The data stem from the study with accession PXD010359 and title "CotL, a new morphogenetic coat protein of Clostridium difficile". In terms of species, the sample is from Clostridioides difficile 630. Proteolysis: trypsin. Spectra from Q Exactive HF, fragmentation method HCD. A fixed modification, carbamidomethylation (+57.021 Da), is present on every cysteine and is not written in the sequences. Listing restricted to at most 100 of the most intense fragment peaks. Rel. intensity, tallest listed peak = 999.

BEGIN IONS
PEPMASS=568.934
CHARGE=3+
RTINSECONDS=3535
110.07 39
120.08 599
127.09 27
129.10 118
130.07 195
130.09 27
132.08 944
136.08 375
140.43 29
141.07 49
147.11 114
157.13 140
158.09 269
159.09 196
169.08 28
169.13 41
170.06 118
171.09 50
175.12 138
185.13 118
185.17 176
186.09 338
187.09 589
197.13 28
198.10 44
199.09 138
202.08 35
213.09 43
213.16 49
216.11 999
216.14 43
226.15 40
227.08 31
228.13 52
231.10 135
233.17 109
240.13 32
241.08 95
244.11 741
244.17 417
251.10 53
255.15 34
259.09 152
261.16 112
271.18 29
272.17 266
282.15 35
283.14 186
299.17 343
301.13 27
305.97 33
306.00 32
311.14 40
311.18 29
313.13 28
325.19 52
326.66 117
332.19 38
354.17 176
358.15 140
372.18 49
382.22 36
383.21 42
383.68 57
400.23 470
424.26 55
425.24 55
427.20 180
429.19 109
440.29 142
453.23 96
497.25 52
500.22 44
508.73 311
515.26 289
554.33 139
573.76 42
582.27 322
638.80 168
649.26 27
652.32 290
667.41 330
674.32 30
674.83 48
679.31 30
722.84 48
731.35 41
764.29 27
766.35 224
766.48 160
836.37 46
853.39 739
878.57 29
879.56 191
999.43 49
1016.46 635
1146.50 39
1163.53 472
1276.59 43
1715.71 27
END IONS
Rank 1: GWNALFYSNHDQPR
Conf.: 0.99
Calculated mass: 1703.7805 Da; Explained intensity: 64%; Cleavages seen: 12 of 13; Neutral mass: 1703.780 Da; Residues the ladder does not order: G1-W2
Fragment assignments:
110.07: Imm-H
120.08: Imm-F
136.08: Imm-Y
157.13: int(AL-CO)
158.09: y1-NH3
159.09: Imm-W
175.12: y1
185.13: int(AL)
186.09: int(NA)
202.08: int(SN)
216.11: a2
233.17: int(LF-CO)
244.11: b2
251.10: int(YS)
255.15: y2-NH3
261.16: int(LF)
272.17: y2
283.14: int(FY-CO)
299.17: int(NAL)
301.13: int(WN)
311.14: int(FY)
326.66: y5^2
358.15: b3
382.22: y3-H2O
383.21: y3-NH3
383.68: y6^2
400.23: y3
427.20: y7^2
429.19: b4
497.25: y4-H2O
500.22: y8-NH3^2
508.73: y8^2
515.26: y4
573.76: y9-NH3^2
582.27: y9^2
638.80: y10^2
652.32: y5
722.84: y12-NH3^2
731.35: y12^2
766.35: y6
836.37: y7-NH3
853.39: y7
999.43: y8-NH3
1016.46: y8
1146.50: y9-NH3
1163.53: y9
Probably mixed in: EELVLNPVPK (2+), giving y1 147.11, y2 244.17, b2 259.09, b3 372.18, y4 440.29, y5 554.33, y6 667.41, y7 766.48